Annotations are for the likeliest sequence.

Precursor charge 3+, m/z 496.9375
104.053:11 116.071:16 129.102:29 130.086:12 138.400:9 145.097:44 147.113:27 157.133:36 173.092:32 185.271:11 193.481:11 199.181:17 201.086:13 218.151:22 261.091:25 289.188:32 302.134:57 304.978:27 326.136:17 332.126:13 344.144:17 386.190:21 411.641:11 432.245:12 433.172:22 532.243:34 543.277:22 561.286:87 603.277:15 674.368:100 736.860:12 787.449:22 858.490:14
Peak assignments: 104.05: imm. M; 129.10: y1-18; 130.09: y1-17; 145.10: y3(2+); 147.11: y1; 173.09: b2; 218.15: y2; 289.19: y3; 302.13: b3; 332.13: internal-AEM; 433.17: b4
Ranked matches: {"TAEMIVAIIEEAAK": "high, 90%"}
Mods: none | Elemental formula: C65H113N15O22S | Calculated mass: 1487.7905 Da | Mass error: +0.1 ppm | Intensity explained: 36% | Bonds covered: 6 of 13 | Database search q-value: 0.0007 | Protein's organism: Bacillus subtilis | Neutral mass: 1487.791 Da | Order taken from the database: T1-A2, I5-E11

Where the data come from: The sample was taken from Bacillus subtilis subsp. subtilis str. 168. The digesting enzyme was trypsin. Run on Q Exactive.